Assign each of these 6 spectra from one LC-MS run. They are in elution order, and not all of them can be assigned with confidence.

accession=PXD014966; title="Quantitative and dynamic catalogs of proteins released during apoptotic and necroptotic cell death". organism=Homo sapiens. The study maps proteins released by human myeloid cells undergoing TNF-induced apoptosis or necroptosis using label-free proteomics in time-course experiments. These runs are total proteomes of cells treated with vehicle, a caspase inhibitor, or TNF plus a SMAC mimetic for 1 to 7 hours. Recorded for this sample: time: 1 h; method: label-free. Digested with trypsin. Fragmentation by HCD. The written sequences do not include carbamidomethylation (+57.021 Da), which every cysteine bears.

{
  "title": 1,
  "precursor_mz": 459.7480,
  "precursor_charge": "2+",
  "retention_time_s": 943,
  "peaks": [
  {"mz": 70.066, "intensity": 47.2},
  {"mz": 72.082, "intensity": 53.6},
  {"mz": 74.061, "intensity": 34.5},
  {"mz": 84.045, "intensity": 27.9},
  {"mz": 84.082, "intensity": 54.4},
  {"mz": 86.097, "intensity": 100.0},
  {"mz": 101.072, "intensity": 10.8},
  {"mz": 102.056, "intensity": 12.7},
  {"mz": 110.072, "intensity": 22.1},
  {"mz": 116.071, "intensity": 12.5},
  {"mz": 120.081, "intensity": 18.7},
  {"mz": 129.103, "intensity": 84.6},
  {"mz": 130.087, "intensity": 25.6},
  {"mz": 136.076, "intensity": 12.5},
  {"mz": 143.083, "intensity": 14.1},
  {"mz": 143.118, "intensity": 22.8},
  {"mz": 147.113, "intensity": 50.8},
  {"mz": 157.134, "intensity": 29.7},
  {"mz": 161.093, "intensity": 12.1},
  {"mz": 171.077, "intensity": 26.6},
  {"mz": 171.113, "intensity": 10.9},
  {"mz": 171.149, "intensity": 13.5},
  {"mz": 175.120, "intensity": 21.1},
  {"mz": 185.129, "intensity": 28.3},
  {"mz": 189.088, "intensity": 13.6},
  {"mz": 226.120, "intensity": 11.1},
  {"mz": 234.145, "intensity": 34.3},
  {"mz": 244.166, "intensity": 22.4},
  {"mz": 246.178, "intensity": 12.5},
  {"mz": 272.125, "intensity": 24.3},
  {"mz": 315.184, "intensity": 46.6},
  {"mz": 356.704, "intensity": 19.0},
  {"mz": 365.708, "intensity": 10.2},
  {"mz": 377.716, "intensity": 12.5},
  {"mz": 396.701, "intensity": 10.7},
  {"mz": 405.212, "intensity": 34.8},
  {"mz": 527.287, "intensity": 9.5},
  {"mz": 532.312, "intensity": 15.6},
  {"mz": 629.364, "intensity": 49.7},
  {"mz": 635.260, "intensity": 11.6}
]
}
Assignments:
70.066 Imm-P
74.061 Imm-T
84.082 Imm-K-NH3
86.097 Imm-L/I
129.103 y1-H2O
130.087 y1-NH3
143.118 int. GI-CO
147.113 y1
161.093 a2
171.077 b2-H2O
171.113 int. GI
189.088 b2
272.125 b3-H2O
315.184 y7 2+
356.704 y8-H2O 2+
365.708 y8 2+
532.312 y6
629.364 y7
Suggested sequence: STTPGGTGIK (85%)
Mods: none
Intensity explained: 60%
Bond coverage: 4 of 9
Observed mass: 917.481 Da

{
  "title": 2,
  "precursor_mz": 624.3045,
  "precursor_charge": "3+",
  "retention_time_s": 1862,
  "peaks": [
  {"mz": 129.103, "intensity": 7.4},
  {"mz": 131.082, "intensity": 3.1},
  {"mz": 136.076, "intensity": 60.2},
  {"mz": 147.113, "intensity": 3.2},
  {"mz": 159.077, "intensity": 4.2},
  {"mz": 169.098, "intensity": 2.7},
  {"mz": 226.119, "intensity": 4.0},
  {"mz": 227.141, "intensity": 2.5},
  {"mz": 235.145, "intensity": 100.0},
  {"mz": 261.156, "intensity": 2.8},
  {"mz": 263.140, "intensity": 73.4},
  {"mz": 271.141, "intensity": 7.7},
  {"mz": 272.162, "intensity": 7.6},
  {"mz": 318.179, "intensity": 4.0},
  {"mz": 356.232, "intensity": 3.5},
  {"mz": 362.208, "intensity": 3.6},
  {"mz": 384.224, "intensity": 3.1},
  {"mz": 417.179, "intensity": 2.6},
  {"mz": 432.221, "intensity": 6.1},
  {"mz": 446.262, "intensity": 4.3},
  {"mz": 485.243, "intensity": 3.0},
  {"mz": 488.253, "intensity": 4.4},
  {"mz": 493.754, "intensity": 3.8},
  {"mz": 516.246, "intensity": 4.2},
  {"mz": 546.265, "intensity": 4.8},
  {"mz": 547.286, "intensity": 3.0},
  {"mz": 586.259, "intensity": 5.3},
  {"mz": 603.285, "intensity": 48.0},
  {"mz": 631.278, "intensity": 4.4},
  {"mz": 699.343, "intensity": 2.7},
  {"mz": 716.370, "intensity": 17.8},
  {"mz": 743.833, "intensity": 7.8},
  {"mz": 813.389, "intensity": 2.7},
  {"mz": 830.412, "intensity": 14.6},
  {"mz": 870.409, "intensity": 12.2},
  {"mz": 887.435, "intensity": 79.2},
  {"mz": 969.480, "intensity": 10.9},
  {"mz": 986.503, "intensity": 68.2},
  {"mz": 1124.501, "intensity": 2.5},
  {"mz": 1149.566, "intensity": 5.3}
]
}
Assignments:
129.103 y1-H2O
131.082 a2
147.113 y1
159.077 b2
272.162 b3
446.262 y4
631.278 y12 2+
743.833 y14 2+
1124.501 y11
Suggested sequence: SALIPQHSAGCDSTPTTK (90%)
Mods: only the fixed ones
Intensity explained: 7%
Bond coverage: 7 of 17
Observed mass: 1869.892 Da

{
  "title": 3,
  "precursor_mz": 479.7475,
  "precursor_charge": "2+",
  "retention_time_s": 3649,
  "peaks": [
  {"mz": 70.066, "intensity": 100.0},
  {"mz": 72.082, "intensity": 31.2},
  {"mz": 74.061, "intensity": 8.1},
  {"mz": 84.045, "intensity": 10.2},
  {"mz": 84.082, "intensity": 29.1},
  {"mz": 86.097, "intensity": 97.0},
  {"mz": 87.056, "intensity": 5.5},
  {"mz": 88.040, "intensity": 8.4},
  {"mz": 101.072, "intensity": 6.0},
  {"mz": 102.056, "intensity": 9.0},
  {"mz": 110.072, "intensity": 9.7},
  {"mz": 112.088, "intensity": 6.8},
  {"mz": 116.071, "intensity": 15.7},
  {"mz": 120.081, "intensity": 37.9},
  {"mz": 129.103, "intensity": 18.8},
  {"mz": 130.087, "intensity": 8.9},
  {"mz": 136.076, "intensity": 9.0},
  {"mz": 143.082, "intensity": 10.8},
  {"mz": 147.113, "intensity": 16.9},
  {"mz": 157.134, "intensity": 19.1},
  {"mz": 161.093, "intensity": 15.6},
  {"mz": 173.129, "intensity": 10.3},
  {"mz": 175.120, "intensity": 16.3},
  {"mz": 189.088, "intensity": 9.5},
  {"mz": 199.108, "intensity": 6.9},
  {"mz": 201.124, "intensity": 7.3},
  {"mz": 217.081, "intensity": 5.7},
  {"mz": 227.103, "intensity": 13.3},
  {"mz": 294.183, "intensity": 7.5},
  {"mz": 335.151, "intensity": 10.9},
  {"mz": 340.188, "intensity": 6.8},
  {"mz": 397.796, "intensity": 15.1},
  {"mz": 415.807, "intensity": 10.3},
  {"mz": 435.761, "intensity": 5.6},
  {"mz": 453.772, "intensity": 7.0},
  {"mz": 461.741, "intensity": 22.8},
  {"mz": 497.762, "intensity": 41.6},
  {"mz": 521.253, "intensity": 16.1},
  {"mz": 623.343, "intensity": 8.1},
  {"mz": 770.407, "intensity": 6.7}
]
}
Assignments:
74.061 Imm-T
84.045 Imm-E-H2O
84.082 Imm-K-NH3
86.097 Imm-L/I
102.056 Imm-E
120.081 Imm-F
129.103 y1-H2O
130.087 y1-NH3
147.113 y1
161.093 a2
189.088 b2
294.183 y2
623.343 y5
770.407 y6
Suggested sequence: STFSEIFK (65%)
Observed mass: 957.480 Da

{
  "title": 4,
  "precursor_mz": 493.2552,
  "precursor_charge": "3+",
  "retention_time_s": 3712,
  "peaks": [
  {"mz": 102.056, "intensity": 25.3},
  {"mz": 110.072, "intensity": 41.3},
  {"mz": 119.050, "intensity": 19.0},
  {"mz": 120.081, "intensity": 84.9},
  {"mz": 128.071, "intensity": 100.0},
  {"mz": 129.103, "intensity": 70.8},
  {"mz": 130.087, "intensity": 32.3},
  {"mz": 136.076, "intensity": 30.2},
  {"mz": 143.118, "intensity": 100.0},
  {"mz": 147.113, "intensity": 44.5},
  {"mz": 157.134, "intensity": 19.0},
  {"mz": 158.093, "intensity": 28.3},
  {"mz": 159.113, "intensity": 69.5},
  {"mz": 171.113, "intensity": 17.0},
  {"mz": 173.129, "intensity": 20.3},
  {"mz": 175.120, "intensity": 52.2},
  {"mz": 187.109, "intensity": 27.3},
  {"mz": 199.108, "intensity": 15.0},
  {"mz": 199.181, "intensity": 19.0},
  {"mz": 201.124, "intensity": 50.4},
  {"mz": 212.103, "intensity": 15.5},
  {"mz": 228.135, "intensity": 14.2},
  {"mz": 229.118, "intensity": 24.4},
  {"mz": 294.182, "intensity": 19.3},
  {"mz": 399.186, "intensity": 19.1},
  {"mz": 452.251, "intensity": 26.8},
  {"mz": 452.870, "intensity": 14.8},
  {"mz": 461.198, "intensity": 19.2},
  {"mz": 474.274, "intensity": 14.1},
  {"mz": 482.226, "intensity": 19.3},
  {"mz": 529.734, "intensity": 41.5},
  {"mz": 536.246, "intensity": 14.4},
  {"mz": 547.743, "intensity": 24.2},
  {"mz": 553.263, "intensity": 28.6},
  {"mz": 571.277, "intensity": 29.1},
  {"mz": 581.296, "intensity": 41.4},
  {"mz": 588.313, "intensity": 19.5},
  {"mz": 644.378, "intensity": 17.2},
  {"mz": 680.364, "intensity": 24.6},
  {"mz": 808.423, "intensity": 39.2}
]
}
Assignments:
102.056 Imm-E
120.081 Imm-F
129.103 y1-H2O
130.087 y1-NH3
147.113 y1
171.113 a2
199.108 b2
228.135 int. AVG
294.182 y2
399.186 b4
452.251 y4
482.226 b5-H2O
553.263 b6-H2O
571.277 b6
581.296 y5
680.364 y6
808.423 y8
Suggested sequence: PTEATAVGAVEASFK (99%)
Mods: none
Intensity explained: 41%
Bond coverage: 9 of 14
Observed mass: 1476.744 Da
Peptide ends: one end was not made by the enzyme

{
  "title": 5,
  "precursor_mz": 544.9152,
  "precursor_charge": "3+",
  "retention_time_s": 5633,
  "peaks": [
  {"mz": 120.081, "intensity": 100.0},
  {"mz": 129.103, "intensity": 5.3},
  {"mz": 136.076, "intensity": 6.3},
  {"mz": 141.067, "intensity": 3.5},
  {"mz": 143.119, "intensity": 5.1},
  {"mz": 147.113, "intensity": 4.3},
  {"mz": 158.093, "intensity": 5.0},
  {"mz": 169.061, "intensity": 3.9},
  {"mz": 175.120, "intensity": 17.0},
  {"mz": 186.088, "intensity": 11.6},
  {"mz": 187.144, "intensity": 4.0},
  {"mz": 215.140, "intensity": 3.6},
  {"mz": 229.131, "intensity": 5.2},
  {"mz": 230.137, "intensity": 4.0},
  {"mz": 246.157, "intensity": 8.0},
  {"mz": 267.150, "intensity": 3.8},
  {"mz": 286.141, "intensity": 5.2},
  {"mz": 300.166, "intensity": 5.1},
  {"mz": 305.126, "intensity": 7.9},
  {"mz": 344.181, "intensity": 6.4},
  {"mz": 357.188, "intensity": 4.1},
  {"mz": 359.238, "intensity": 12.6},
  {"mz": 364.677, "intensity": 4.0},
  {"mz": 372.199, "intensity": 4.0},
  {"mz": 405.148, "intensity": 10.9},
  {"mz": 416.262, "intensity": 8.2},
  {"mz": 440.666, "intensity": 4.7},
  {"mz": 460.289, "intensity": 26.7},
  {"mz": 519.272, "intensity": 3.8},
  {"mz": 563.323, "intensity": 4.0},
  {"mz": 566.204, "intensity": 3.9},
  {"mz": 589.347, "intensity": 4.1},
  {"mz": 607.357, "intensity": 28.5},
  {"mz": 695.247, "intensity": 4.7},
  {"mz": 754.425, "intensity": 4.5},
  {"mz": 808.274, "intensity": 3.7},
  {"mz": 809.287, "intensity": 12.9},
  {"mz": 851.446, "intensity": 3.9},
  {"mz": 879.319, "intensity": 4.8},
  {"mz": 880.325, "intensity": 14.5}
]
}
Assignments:
120.081 Imm-F
158.093 a2
169.061 b2-NH3
175.120 y1
186.088 b2
187.144 int. TL-CO
215.140 int. TL
229.131 y2-NH3
246.157 y2
359.238 y3
460.289 y4
589.347 y5-H2O
607.357 y5
754.425 y6
808.274 b7
879.319 b8
Suggested sequence: ANINVENAFFTLAR with an iron(III) ion in place of three protons (+52.911 Da) (unlocalised) (90%)
Observed mass: 1631.724 Da

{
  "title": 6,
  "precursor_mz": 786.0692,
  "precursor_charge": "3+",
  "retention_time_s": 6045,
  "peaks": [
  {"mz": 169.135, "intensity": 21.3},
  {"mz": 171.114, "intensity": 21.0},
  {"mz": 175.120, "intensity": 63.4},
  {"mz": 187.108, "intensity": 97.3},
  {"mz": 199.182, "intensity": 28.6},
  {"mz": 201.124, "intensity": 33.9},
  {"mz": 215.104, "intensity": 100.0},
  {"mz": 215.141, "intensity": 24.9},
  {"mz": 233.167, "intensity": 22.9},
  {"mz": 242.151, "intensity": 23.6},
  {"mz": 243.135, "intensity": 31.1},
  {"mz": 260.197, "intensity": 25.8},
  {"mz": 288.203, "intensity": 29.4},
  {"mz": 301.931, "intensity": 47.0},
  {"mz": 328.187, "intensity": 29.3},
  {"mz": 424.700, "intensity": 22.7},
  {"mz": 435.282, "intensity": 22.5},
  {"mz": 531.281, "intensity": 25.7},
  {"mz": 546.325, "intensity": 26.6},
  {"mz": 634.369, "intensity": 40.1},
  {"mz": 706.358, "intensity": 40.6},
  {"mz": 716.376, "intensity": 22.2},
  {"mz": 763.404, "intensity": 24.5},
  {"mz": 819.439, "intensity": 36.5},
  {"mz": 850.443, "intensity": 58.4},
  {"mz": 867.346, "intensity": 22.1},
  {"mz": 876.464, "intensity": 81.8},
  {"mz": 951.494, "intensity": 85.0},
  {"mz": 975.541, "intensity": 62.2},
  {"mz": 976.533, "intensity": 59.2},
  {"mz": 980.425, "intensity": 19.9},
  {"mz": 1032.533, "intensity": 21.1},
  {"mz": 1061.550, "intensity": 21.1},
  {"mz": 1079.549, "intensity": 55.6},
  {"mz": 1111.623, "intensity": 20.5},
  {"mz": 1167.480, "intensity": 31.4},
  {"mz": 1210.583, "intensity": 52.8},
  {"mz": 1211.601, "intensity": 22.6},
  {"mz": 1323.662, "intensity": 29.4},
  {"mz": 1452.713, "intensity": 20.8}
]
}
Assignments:
175.120 y1
187.108 a2
215.104 b2
215.141 int. IE-CO
243.135 int. IE
288.203 y2
328.187 b3
531.281 y9-H2O 2+
634.369 y5
763.404 y6
850.443 y7
951.494 y8
1032.533 b9
1061.550 y9-H2O
1079.549 y9
1210.583 y10
1323.662 y11
1452.713 y12
Suggested sequence: DVLFSDLIELMQTSEQAFLR as its M+1 isotope (99%)
Mods: none
Intensity explained: 53%
Bond coverage: 12 of 19
Observed mass: 2355.186 Da (M+1 peak)